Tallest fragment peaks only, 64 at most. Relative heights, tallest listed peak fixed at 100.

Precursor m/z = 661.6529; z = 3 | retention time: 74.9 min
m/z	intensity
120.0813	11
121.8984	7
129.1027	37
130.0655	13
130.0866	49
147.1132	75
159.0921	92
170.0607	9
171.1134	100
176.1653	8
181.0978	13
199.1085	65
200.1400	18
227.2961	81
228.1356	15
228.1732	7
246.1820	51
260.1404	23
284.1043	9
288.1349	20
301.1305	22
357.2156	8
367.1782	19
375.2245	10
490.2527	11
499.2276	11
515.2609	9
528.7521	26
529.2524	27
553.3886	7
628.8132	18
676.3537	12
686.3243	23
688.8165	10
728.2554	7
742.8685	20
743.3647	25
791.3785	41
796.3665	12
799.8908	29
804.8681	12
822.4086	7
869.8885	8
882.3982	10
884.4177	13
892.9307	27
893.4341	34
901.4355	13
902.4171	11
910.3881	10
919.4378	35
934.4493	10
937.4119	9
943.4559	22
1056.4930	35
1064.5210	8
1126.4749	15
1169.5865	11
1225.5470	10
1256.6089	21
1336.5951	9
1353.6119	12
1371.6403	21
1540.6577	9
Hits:
1. PTWNLDSLHQDSVDEVK, high, 99%
Mods: none
Calculated mass: 1981.9381 Da
Error: -0.6 ppm
Explained intensity: 82%
Cleavages seen: 15 of 16
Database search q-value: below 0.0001
Measured neutral mass: 1981.937 Da
Stretches of unproven order: S12-V13
Labelled peaks: 129.1027: y1-H2O+, 130.0866: y1-NH3+, 147.1132: y1+, 159.0921: immonium W, 171.1134: a2+, 181.0978: b2-H2O+, 199.1085: b2+, 200.1400: internal NL-CO, 228.1356: internal NL, 228.1732: y2-H2O+, 246.1820: y2+, 260.1404: internal TW-CO, 288.1349: internal TW, 301.1305: internal WN, 357.2156: y3-H2O+, 367.1782: b3-H2O+, 375.2245: y3+, 490.2527: y4+, 499.2276: b4+, 515.2609: internal TWNL, 528.7521: y9++, 529.2524: y9++ iso1, 628.8132: y11++, 676.3537: y6+, 686.3243: y12++, 688.8165: b12-H2O++, 742.8685: y13++, 743.3647: y13++ iso1, 791.3785: y7+, 796.3665: b7-H2O+, 799.8908: y14++, 804.8681: b14++, 884.4177: y15-NH3++, 892.9307: y15++, 893.4341: y15++ iso1, 901.4355: y8-H2O+, 902.4171: y8-NH3+, 919.4378: y8+, 934.4493: y16-H2O++, 943.4559: y16++, 1056.4930: y9+, 1064.5210: b9+, 1169.5865: y10+, 1256.6089: y11+, 1371.6403: y12+

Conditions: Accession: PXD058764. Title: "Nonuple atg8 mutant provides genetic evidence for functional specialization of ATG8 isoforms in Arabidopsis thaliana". Taxon: Arabidopsis thaliana. Conditions of this sample: strain: Col-0; material: seedlings, 7-day-old; extract: streptavidin pull-down of biotinylated proteins, on-bead trypsin digest. Cleavage enzyme: trypsin. Fragmentation by HCD; spectra measured on Orbitrap Exploris 480.